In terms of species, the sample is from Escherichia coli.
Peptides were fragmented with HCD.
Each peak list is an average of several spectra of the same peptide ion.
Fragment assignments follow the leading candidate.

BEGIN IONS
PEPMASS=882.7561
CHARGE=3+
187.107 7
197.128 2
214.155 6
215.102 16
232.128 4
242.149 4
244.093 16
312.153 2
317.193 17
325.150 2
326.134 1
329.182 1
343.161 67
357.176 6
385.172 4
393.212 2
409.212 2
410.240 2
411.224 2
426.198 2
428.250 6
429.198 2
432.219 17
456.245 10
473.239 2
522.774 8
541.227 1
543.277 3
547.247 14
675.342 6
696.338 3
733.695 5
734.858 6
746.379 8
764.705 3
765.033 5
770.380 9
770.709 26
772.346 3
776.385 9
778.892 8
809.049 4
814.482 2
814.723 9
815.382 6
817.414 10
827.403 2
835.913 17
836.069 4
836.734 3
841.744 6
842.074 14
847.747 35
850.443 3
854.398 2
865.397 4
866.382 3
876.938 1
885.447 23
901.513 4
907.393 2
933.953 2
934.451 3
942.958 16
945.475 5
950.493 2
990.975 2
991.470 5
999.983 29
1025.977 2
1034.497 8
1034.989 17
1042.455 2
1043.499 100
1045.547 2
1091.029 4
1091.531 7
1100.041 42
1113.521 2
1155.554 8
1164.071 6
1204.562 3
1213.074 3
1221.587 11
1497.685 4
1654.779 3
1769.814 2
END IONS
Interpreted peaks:
m/z 187.107: a2
m/z 215.102: b2
m/z 317.193: y3
m/z 325.150: b3-H2O
m/z 326.134: b3-NH3
m/z 329.182: int QLS
m/z 343.161: b3
m/z 357.176: int DQL
m/z 409.212: y8²⁺
m/z 428.250: a4
m/z 432.219: y4
m/z 456.245: b4
m/z 473.239: y9²⁺
m/z 522.774: y10²⁺
m/z 543.277: b5
m/z 547.247: y5
m/z 675.342: y6
m/z 746.379: y7
m/z 772.346: b7
m/z 817.414: y8
m/z 945.475: y9
Candidate: VDQLSNDVNAM[+57.0215]RSDVQAAKDDAAR
Reliability: moderate, 80%
Other possibilities: VDQLSNDVNAMRSD[+57.0215]VQAAKDDAAR (very weak, 10%)